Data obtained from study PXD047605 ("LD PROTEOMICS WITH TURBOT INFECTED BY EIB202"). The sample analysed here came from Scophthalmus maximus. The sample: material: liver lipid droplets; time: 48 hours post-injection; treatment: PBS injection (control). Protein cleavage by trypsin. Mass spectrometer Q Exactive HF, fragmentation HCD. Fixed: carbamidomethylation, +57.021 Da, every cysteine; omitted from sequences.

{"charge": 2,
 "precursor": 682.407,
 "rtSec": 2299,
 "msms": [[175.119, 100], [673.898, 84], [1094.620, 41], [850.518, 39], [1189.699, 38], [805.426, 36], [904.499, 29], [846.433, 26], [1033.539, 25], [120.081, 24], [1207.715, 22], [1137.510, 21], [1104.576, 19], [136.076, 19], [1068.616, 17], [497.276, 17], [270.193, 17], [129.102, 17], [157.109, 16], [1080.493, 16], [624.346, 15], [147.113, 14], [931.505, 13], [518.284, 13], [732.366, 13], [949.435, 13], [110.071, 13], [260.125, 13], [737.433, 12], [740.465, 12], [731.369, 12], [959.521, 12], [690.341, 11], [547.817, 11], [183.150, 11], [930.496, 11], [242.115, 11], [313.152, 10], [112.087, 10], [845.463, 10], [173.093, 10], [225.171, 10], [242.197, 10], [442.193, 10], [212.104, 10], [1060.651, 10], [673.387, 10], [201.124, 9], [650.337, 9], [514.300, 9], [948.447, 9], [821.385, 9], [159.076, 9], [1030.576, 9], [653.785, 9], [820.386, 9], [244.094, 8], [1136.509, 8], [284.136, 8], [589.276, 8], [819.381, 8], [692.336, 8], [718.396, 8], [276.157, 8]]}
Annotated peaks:
imm. R-NH3 112.087
y1-H2O+ 157.109
y1+ 175.119
a2+ 242.197
b2+ 270.193
y4-NH3+ 497.276
y4+ 514.300
y9++ 547.817
b5+ 624.346
precursor-NH3++ 673.898
b6+ 737.433
y6+ 740.465
b7+ 850.518
b9+ 1060.651
y9+ 1094.620
b10+ 1189.699
y10+ 1207.715
Top candidate: RIPQELLPIER (0.99)
Elemental formula: C61H106N18O17
Theoretical neutral mass: 1362.7983 Da
Bond coverage: 7 of 10
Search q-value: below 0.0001
Measured neutral mass: 1362.799 Da
Residues whose order the peaks leave open: P3-E5, P8-I9